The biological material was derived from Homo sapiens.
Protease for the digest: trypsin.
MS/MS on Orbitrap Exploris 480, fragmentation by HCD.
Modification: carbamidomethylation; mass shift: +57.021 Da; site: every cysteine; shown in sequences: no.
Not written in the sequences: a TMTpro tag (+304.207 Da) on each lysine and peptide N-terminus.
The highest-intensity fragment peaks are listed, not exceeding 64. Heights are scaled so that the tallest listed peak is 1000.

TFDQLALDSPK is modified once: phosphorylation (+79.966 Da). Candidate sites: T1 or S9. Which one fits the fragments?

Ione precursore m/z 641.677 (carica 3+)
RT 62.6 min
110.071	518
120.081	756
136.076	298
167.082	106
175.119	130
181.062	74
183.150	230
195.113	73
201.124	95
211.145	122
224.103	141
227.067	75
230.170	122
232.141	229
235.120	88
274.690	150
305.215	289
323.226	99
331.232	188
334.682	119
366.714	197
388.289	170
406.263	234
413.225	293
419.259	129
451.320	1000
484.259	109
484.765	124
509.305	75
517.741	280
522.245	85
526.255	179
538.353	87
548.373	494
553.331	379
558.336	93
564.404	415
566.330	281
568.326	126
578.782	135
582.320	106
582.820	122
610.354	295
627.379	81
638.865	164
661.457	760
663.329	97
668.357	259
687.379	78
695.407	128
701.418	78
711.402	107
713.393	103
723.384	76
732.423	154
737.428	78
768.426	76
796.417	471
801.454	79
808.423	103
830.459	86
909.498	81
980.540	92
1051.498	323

So it is S9: TFDQLALDS[+79.9663]PK. ion(s): b2 at 553.331, b3 at 668.357 and b4 at 796.417 | fits: S9 | does not fit: T1.

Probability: 0.99
Assigned peaks: 451.32 (y1), 548.37 (y2), 274.69 (y2++), 406.26 (b1), 553.33 (b2), 668.36 (b3), 796.42 (b4), 909.50 (b5), 980.54 (b6), 732.42 (y4-H3PO4), 366.71 (y4-H3PO4++), 768.43 (a4), 120.08 (imm. F), 305.22 (cleaved tag)